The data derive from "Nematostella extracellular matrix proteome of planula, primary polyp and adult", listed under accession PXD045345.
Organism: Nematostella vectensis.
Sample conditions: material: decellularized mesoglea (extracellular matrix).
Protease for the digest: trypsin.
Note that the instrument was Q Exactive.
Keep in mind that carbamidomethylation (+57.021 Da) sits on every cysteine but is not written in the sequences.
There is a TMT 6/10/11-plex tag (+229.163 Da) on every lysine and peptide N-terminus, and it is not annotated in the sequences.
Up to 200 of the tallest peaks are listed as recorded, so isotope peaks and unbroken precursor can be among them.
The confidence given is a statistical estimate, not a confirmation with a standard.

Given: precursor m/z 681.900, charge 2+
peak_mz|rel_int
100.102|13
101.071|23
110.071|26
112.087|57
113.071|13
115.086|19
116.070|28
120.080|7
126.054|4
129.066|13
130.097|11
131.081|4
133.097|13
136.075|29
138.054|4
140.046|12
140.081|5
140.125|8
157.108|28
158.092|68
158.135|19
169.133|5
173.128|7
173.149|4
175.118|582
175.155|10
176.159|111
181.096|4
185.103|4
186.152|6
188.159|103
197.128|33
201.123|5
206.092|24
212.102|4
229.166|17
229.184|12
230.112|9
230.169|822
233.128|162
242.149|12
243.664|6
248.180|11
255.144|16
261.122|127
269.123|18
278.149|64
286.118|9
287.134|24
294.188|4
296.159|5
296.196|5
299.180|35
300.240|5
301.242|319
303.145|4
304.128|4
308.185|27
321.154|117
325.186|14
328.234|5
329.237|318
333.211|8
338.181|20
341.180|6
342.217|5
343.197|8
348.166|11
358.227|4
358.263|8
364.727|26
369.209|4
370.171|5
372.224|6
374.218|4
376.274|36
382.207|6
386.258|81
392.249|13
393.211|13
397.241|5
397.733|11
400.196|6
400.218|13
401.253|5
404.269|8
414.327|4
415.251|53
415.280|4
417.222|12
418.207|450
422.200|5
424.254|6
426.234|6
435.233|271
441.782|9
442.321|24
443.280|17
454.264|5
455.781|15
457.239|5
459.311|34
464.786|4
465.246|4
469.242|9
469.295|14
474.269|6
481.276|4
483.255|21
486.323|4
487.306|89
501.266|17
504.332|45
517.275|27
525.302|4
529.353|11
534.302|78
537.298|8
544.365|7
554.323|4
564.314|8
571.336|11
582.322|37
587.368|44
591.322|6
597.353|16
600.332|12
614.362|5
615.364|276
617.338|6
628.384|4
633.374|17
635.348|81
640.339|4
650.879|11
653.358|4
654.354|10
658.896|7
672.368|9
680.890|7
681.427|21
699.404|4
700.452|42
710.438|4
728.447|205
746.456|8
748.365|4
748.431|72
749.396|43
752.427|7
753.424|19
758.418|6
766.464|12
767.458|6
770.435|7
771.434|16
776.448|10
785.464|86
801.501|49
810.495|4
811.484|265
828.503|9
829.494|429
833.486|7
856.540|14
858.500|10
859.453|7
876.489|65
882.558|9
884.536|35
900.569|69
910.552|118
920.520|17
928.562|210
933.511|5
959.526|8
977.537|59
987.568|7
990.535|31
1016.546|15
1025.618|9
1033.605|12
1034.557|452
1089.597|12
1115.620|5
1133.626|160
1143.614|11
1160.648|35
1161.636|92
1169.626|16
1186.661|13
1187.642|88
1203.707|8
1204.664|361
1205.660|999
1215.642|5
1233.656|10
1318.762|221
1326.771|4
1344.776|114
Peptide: VGTQLTVPYR
Certainty: high, 99%
Next best: -
Elemental formula: C59[13C]4H104N15[15N]O17 | Calculated mass: 1361.7870 Da | Bond coverage: 9 of 9 | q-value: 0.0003 | Taxon: Nematostella vectensis | Measured neutral mass: 1361.785 Da
Marked peaks: 175.118 (y1), 338.181 (y2), 435.233 (y3), 534.302 (y4), 635.348 (y5), 748.431 (y6), 876.489 (y7), 977.537 (y8), 1034.557 (y9), 329.237 (b1), 386.258 (b2), 487.306 (b3), 615.364 (b4), 728.447 (b5), 829.494 (b6), 928.562 (b7), 1025.618 (b8), 157.108 (y1-18), 158.092 (y1-17), 321.154 (y2-17), 417.222 (y3-18), 418.207 (y3-17), 517.275 (y4-17), 617.338 (y5-18), 959.526 (y8-18), 1016.546 (y9-18), 469.295 (b3-18), 597.353 (b4-18), 710.438 (b5-18), 811.484 (b6-18), 910.552 (b7-18), 301.242 (a1), 358.263 (a2), 459.311 (a3), 587.368 (a4), 700.452 (a5), 801.501 (a6), 900.569 (a7), 169.133 (VP-28 internal), 173.128 (TV-28 internal), 197.128 (VP internal), 201.123 (TV internal), 212.102 (TQ-18 internal), 230.112 (TQ internal), 233.128 (PY-28 internal), 242.149 (QL internal), 261.122 (PY internal), 269.123 (GTQ-18 internal), 287.134 (GTQ internal), 325.186 (TQL-18 internal), 343.197 (TQL internal), 400.218 (GTQL internal), 101.071 (Imm-Q), 112.087 (Imm-R-17), 136.075 (Imm-Y), 230.169 (cleaved tag)